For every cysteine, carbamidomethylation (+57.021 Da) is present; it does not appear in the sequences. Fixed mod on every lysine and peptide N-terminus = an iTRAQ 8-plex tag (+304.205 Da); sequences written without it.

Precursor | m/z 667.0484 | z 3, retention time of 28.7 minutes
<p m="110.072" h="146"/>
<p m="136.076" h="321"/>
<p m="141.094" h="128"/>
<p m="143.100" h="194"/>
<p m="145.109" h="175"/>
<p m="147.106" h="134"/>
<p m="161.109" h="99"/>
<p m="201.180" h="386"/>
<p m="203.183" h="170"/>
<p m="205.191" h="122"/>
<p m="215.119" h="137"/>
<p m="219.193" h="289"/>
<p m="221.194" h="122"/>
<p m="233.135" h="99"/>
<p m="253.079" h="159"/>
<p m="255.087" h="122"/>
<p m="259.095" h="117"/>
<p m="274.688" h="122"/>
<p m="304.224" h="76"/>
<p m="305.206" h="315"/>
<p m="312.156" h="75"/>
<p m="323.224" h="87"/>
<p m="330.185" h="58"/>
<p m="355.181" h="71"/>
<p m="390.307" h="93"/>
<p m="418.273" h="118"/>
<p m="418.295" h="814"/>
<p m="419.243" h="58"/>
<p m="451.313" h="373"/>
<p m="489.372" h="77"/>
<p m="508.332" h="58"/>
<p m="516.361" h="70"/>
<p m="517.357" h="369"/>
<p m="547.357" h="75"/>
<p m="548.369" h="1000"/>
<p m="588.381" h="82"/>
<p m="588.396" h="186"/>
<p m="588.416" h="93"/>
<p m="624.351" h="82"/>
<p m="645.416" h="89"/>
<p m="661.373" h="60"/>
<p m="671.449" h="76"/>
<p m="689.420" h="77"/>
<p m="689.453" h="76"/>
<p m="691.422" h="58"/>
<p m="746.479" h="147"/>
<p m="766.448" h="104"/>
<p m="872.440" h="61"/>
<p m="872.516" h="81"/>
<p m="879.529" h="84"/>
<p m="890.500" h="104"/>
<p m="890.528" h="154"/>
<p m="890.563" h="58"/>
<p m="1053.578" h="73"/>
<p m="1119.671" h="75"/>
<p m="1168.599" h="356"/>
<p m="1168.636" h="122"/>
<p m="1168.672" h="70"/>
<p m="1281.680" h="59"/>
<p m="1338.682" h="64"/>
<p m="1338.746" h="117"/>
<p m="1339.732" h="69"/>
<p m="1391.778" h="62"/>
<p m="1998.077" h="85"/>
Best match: LVATGSGYDLGIPK
Conf.: 99%
Modified residues: only the fixed ones
Elemental formula: C77[13C]14H151N21[15N]2O26
Theoretical neutral mass: 1998.1611 Da
Mass error: -18.9 ppm
Backbone bonds with an ion: 12 of 13
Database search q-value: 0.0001
Source protein: Alpha/beta hydrolase fold-3 domain-containing protein (Ahy_B05g074119, A0A444YXZ4)
Species: Arachis hypogaea
Precursor neutral mass: 1998.123 Da
Annotation: immonium Y (136.076), y2²⁺ (274.688), a1 (390.307), b1 (418.295), y1 (451.313), a2 (489.372), b2 (517.357), y2 (548.369), b3 (588.396), p-NH3³⁺ (661.373), b4-H2O (671.449), b4 (689.453), b5 (746.479), b7-H2O (872.516), b7 (890.528), b8 (1053.578), b9 (1168.599), b10 (1281.680), b11 (1338.746)

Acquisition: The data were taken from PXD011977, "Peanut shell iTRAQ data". Derived from Arachis hypogaea. Experimental condition: run type: fraction series; material: shell; extract: high-pH reversed-phase peptide fraction; itraq channels: mixed treatment conditions. Protease used: trypsin. Mass spectrometer: TripleTOF 5600.